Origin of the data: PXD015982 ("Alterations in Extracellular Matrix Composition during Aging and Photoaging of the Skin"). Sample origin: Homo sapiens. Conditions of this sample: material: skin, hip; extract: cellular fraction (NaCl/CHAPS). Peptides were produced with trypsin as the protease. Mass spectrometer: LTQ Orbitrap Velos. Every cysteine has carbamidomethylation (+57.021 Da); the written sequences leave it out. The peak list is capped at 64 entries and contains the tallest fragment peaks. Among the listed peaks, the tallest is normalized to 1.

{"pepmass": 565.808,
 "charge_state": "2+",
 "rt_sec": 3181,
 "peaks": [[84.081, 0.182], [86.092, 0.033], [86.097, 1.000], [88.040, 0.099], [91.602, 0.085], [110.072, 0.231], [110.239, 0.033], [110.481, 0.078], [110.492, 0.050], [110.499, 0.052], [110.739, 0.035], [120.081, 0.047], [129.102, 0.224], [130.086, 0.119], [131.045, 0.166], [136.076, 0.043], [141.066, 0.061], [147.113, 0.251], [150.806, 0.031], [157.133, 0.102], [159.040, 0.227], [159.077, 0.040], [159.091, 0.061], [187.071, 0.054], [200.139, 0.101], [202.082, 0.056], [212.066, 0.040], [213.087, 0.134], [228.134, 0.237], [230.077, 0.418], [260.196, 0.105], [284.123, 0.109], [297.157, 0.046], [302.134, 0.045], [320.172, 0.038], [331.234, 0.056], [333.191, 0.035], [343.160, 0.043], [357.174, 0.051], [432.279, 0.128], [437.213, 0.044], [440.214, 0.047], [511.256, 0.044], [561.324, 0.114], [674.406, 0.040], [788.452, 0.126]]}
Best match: [Carbamyl]-DALNIETAIK
Confidence: 85%
Molecular formula: C48H83N13O18
Calculated mass: 1129.5979 Da
Cleavages seen: 9 of 9
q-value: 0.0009
Peak labels:
imm(L/I)	86.097
b2+	230.077
y1+	147.113
int. LN	228.134
b1+	159.040
y1-H2O+	129.102
imm(K-NH3)	84.081
a1+	131.045
y4+	432.279
y7+	788.452
y1-NH3+	130.086
y5+	561.324
int. ETA-H2O	284.123
y2+	260.196
int. LN-CO	200.139
imm(D)	88.040
y3+	331.234
a2+	202.082
int. NIE	357.174
int. ETA	302.134
b3+	343.160
y6+	674.406
b2-H2O+	212.066